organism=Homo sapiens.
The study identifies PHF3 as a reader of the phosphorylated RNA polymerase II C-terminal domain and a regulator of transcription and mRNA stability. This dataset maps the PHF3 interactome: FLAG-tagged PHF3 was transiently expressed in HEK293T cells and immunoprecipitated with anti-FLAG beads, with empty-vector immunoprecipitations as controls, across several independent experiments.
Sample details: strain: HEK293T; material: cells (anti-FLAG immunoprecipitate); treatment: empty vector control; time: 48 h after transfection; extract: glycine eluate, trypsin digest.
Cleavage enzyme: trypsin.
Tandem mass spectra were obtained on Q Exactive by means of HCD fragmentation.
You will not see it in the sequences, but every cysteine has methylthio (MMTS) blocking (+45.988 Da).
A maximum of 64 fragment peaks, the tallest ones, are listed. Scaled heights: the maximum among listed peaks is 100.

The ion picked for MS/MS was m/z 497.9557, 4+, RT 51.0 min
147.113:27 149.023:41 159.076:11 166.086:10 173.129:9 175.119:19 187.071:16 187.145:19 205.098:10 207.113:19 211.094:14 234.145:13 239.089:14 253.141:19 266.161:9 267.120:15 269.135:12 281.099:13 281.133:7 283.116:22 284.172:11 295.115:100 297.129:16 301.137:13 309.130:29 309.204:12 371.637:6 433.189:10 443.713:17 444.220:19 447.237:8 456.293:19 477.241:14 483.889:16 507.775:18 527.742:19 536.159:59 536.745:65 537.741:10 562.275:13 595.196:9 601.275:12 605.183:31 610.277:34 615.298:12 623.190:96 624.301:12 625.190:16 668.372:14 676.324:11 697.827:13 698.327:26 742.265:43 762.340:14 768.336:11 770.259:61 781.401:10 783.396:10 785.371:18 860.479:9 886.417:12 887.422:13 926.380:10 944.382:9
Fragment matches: 147.113: y1; 266.161: y2-H2O; 284.172: y2; 443.713: y7^2+; 447.237: y3; 527.742: y9-H2O^2+; 536.159: b4; 536.745: y9^2+; 595.196: a5; 601.275: y10-H2O^2+; 605.183: b5-H2O; 610.277: y10^2+; 623.190: b5; 742.265: a6; 768.336: y6-NH3; 770.259: b6; 785.371: y6; 886.417: y7; 887.422: y7 13C
Likeliest peptide: CRDDSFFGETSHNYHK
Est. probability: 0.99
Alternative assignments: nothing close
Chemical formula: C84H117N25O28S2; Precursor mass error: -0.2 ppm; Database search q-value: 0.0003; Source protein: Matrin-3 (MATR3, P43243); Location: 230-245; Precursor neutral mass: 1987.794 Da